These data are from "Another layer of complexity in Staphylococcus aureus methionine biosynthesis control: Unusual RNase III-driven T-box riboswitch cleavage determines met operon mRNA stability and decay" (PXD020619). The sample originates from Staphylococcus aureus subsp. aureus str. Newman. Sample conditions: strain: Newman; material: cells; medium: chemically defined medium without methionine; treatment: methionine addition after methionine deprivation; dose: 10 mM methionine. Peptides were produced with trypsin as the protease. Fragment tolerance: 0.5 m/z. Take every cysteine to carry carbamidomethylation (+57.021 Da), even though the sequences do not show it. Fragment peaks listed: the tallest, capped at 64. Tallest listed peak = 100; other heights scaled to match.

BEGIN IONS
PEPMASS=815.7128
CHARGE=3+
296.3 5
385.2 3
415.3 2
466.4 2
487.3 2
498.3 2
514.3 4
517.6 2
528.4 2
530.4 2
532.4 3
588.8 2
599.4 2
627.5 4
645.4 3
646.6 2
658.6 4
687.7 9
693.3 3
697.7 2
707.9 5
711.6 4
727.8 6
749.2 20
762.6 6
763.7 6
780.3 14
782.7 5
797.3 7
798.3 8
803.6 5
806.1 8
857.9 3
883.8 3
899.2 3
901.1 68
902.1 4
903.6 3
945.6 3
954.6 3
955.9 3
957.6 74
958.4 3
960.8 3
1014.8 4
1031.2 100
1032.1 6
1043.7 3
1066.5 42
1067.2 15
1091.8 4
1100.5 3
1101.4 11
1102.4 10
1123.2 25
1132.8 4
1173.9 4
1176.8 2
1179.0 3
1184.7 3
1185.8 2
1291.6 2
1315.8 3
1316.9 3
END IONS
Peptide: VTLAFLCDAYDEEGVEGSKDAR
Confidence: near certain, 99%
Modified residues: only the fixed ones
Calculated monoisotopic mass: 2444.1166 Da
Intensity explained: 64%
Backbone bonds with an ion: 8 of 21
Protein: Glycine--tRNA ligase (glyQS, A6QHA8)
Location: 338-359
Protein's organism: Staphylococcus aureus
Neutral mass: 2444.117 Da
Peak labels:
y12: 1291.6
y13^2+: 727.8
y16^2+: 901.1
y17^2+: 957.6
y18^2+: 1031.2
y18^3+: 687.7
y19^2+: 1066.5
y20^2+: 1123.2
y20^3+: 749.2
b4: 385.2
b5: 532.4
b6: 645.4
b20^2+: 1100.5
b3-18: 296.3
b5-18: 514.3